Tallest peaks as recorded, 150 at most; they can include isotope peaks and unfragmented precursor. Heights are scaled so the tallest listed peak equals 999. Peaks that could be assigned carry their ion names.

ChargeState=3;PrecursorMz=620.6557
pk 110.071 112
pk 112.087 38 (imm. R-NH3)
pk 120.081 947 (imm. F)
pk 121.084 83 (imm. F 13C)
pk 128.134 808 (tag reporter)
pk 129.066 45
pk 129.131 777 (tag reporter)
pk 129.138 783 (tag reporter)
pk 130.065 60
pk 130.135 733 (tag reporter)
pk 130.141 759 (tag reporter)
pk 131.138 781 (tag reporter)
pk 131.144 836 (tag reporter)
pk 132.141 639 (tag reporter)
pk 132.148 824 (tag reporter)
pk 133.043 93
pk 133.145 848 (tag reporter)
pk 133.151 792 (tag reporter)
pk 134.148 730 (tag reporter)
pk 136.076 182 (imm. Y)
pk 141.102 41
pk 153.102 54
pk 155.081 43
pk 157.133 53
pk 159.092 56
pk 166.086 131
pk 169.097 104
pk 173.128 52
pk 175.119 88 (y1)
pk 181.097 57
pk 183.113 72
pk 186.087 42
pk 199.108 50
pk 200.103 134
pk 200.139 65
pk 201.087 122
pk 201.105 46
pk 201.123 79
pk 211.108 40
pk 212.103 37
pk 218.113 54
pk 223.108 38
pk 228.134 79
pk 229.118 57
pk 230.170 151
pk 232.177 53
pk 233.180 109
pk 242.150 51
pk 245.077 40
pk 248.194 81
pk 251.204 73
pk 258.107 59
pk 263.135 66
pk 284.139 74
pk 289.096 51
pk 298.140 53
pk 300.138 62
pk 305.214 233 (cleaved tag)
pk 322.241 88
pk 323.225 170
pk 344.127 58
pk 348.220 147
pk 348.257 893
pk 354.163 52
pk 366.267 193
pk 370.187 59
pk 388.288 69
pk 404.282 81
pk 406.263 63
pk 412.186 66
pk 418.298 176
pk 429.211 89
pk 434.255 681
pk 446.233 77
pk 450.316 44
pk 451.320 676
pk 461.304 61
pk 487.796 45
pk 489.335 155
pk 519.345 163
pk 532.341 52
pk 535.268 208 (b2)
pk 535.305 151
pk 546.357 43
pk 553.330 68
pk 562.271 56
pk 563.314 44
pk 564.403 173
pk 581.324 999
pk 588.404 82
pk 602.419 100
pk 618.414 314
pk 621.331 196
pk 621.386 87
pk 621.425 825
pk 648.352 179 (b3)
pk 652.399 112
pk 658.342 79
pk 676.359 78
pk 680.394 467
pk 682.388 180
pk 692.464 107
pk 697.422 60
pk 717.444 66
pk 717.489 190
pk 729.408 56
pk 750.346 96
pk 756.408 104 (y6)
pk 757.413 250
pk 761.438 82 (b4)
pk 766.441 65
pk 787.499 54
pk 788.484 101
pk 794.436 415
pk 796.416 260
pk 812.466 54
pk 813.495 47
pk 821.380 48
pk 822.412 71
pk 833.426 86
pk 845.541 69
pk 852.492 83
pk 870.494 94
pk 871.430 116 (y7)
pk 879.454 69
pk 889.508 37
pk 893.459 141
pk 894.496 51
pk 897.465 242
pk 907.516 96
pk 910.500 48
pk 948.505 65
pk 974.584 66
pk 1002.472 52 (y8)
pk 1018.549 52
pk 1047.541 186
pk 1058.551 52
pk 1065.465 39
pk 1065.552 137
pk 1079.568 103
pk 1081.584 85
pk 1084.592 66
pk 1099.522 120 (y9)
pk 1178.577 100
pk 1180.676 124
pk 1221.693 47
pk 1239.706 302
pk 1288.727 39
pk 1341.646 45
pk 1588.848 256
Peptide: [TMTpro]-DDILPMDLGTFYR
Certainty: highly likely
Precursor error: -0.4 ppm; Explained intensity: 43%; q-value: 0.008; From protein: Autophagy-related protein 13 (Atg13, A0A8I5Y5V4); Protein positions: 488-500; Taxon: Rattus norvegicus; Measured neutral mass: 1858.945 Da

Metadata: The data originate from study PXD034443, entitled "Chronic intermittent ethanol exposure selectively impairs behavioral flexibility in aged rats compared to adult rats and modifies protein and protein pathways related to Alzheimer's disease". The sample comes from Rattus norvegicus. Sample conditions: material: hippocampus; time: aged (70 weeks old at start); tmt mix: ethanol gavage and water gavage rats; fraction: 2. The proteins were cleaved with trypsin. The peptides were measured on Q Exactive HF.